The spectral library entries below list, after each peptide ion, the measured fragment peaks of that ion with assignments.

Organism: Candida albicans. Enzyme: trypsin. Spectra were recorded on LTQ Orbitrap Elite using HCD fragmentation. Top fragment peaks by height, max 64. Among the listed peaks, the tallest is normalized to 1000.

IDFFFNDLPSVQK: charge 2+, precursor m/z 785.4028
101.072	67 "imm(Q)"
102.056	55
110.072	102
115.088	74
120.082	1000 "imm(F)"
129.103	139 "y1-H2O"
130.087	58 "y1-NH3"
136.076	174
143.082	87
147.114	141 "y1"
159.093	70
169.135	54
171.078	50
175.120	130
183.114	62
183.150	149
185.093	52
187.145	270
189.088	186
197.130	61
201.124	154 "a2"
211.145	91
214.120	98
215.140	74
217.083	448
229.120	300 "b2"
235.109	70
240.136	61
257.163	56 "y2-H2O"
258.146	96 "y2-NH3"
263.104	76
267.151	169
275.173	84 "y2"
288.206	71
295.145	94
316.153	91
325.189	74
343.163	71 "internal-NDL"
374.242	50 "y3"
376.190	129 "b3"
382.213	54
410.169	53
412.224	64 "internal-PSVQ"
558.328	427 "y5"
570.340	64
587.371	89
618.325	60
671.414	95 "y6"
755.481	52
787.463	68
816.441	147
820.385	189
900.488	83 "y8"
929.525	210
933.471	165
1042.613	75
1043.632	54
1047.555	142 "y9"
1061.526	143
1139.665	379
1174.618	90
1194.624	57 "y10"
1253.705	79
1359.692	136
Certainty: almost certain

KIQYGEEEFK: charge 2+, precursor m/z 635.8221
101.072	80 "imm(Q)"
101.108	66 "a1"
102.056	102 "imm(E)"
110.072	114
120.082	188 "imm(F)"
129.103	1000 "y1-H2O"
130.087	162 "y1-NH3"
133.044	80
136.076	117 "imm(Y)"
143.119	71
147.114	315 "y1"
166.062	49
167.082	147
169.134	53
175.120	265
184.109	73
187.073	55
195.114	52
197.166	119
200.140	50
212.140	47
214.102	80
226.084	43
232.113	44
234.147	79
235.108	47
242.097	46
242.151	40
242.187	63 "b2"
244.094	99
244.167	52
246.128	44
251.152	72
259.093	47
261.124	47
294.182	216 "y2"
310.178	65
357.127	83
370.247	48 "b3"
405.215	49 "y3-H2O"
407.231	232
446.192	43
537.318	49
552.269	72 "y4"
599.393	134
617.336	58
618.347	49
630.635	89
630.969	86
631.304	55
638.305	96
638.360	60
640.383	45
646.818	328
703.362	97
738.334	96 "y6"
767.881	41
824.905	132
901.398	161 "y7"
977.461	51 "b8"
1011.441	44 "y8-H2O"
1012.435	142 "y8-NH3"
1029.457	119 "y8"
1142.543	93 "y9"
Certainty: almost certain

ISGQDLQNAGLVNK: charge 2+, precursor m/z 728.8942
101.072	392 "imm(Q)"
102.056	115
104.054	126
110.072	647
120.082	291
129.103	1000 "y1-H2O"
130.087	302 "y1-NH3"
136.076	272
147.114	674 "y1"
158.093	128
166.062	168
171.114	119
173.129	377 "a2"
175.120	463
185.130	114
186.088	210
201.124	516 "b2"
215.141	124
226.120	186
227.177	120
228.135	232
240.135	137 "b3-H2O"
242.151	171 "internal-AGL"
243.137	151
244.094	246
244.131	143 "y2-NH3"
244.167	244
258.145	129 "b3"
260.198	198
261.157	785 "y2"
269.108	553
271.105	266
273.121	169 "internal-SGQ"
275.173	222
301.116	243 "internal-GQD"
328.200	175
341.220	511 "internal-AGLV"
353.220	277
356.192	141 "internal-LQN"
357.179	582 "internal-QDL"
360.226	333 "y3"
384.190	127
387.206	130
388.150	234 "internal-SGQD"
438.233	163
442.271	117
470.263	333
487.237	137
501.225	154
529.264	269
530.332	309 "y5"
601.372	256 "y6"
711.464	152
712.450	185
715.413	387 "y7"
731.453	516
826.448	233 "y8-NH3"
843.475	269 "y8"
863.478	120
956.566	187 "y9"
1071.595	277 "y10"
1072.573	125
1256.667	139 "y12"
1343.696	135 "y13"
Certainty: almost certain

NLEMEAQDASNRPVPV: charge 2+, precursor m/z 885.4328
101.072	89 "imm(Q)"
102.056	205 "imm(E)"
110.072	179
120.082	74
129.103	230
130.087	106
136.076	174
141.103	93
147.114	176
155.118	86
159.093	114
169.098	76
175.120	275
183.114	159
183.150	103
200.141	636 "a2"
211.109	178 "b2-NH3"
211.144	81
213.088	114
215.140	1000 "y2"
226.120	109
228.136	967 "b2"
231.099	79
233.097	76 "internal-EM-CO"
243.133	79
254.151	155
260.197	87
261.092	115 "internal-EM"
262.141	125
298.143	76
326.175	78
340.152	88 "b3-NH3"
357.179	583 "b3"
372.226	102
419.156	95
430.304	109
488.220	111 "b4"
508.759	105
547.277	170
648.802	79
660.364	107
768.444	219 "y7"
769.438	80
797.419	90
839.478	341 "y8"
868.505	86
877.918	89
887.509	848
926.462	107
954.507	307 "y9"
1016.512	122
1065.543	75 "y10-NH3"
1082.568	332 "y10"
1153.604	494 "y11"
1185.569	92
1214.608	118
1215.605	137
1282.645	319 "y12"
1413.689	305 "y13"
1415.712	116
1527.740	152 "a14"
1542.735	161 "y14"
1555.738	130 "b14"
1556.720	126
Certainty: almost certain

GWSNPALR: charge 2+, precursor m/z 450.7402
101.072	81
102.056	105
104.054	205
110.072	317
116.054	121
120.082	753
129.067	129
129.103	592
130.066	420
130.087	285
132.081	602
136.076	1000
143.118	147
147.113	479
157.062	73
159.092	239 "imm(W)"
169.098	90
169.134	77
171.114	96
173.129	65
175.120	414 "y1"
185.166	642
186.124	68
187.087	344
187.145	101
197.129	140
199.088	77
199.181	101
201.088	167
202.083	89
213.101	89
213.161	155
215.140	69
216.114	569 "a2"
218.060	69
226.119	208
228.651	92 "y4^2"
234.145	67
235.145	72
244.109	367 "b2"
244.166	330
249.125	131
260.198	94
278.154	286
283.154	82
310.178	130
331.200	83
371.230	101
393.180	116
415.184	113
432.248	81
439.268	112 "y4-NH3"
456.295	522 "y4"
474.311	76
485.311	192
492.250	101
502.272	83
570.339	155 "y5"
625.322	65
657.372	790 "y6"
675.349	113
687.422	104
692.330	346
774.382	82
Certainty: highly likely